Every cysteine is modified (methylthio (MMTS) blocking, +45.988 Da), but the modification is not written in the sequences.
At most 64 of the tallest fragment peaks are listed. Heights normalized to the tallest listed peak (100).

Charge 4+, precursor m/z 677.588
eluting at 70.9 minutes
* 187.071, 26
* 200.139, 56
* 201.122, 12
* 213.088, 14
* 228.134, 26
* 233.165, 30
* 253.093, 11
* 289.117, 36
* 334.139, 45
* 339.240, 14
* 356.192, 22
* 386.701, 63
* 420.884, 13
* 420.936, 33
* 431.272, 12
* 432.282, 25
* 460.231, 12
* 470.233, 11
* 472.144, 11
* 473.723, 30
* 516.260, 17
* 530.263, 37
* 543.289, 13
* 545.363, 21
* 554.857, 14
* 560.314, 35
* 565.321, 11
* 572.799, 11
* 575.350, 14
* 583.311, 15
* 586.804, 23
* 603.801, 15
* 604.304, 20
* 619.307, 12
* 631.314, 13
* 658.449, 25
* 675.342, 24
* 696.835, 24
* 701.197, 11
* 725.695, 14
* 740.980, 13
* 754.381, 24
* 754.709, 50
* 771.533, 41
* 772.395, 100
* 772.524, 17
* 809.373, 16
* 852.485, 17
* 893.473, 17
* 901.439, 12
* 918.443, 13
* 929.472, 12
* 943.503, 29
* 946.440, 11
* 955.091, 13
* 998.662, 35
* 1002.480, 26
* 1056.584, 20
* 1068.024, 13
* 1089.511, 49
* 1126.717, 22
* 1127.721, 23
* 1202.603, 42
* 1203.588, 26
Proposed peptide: DAFISLDHDLQHIISTEPDEQKR
Confidence: 99%
Modified residues: none; Formula: C117H183N33O41; Bond coverage: 12 of 22; Observed mass: 2706.323 Da; Residues the ladder does not order: D1-A2, S5-H12, Q21-R23
Peak labels:
* 187.071, 26 b2
* 200.139, 56 unknown
* 201.122, 12 unknown
* 213.088, 14 unknown
* 228.134, 26 unknown
* 233.165, 30 unknown
* 253.093, 11 unknown
* 289.117, 36 unknown
* 334.139, 45 b3
* 339.240, 14 unknown
* 356.192, 22 unknown
* 386.701, 63 y6++
* 420.884, 13 unknown
* 420.936, 33 unknown
* 431.272, 12 y3
* 432.282, 25 unknown
* 460.231, 12 unknown
* 470.233, 11 unknown
* 472.144, 11 unknown
* 473.723, 30 unknown
* 516.260, 17 unknown
* 530.263, 37 unknown
* 543.289, 13 y4-NH3
* 545.363, 21 unknown
* 554.857, 14 unknown
* 560.314, 35 y4
* 565.321, 11 unknown
* 572.799, 11 unknown
* 575.350, 14 unknown
* 583.311, 15 unknown
* 586.804, 23 unknown
* 603.801, 15 unknown
* 604.304, 20 unknown
* 619.307, 12 unknown
* 631.314, 13 unknown
* 658.449, 25 unknown
* 675.342, 24 y5
* 696.835, 24 b12++
* 701.197, 11 unknown
* 725.695, 14 unknown
* 740.980, 13 unknown
* 754.381, 24 y19+++
* 754.709, 50 y19+++ isotope
* 771.533, 41 unknown
* 772.395, 100 y6
* 772.524, 17 unknown
* 809.373, 16 unknown
* 852.485, 17 unknown
* 893.473, 17 unknown
* 901.439, 12 y7
* 918.443, 13 unknown
* 929.472, 12 unknown
* 943.503, 29 unknown
* 946.440, 11 unknown
* 955.091, 13 unknown
* 998.662, 35 unknown
* 1002.480, 26 y8
* 1056.584, 20 unknown
* 1068.024, 13 unknown
* 1089.511, 49 y9
* 1126.717, 22 unknown
* 1127.721, 23 unknown
* 1202.603, 42 y10
* 1203.588, 26 unknown

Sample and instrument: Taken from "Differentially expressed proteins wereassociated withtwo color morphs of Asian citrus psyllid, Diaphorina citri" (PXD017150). Source species: Diaphorina citri. For digestion, trypsin was used. The spectra were recorded on Q Exactive.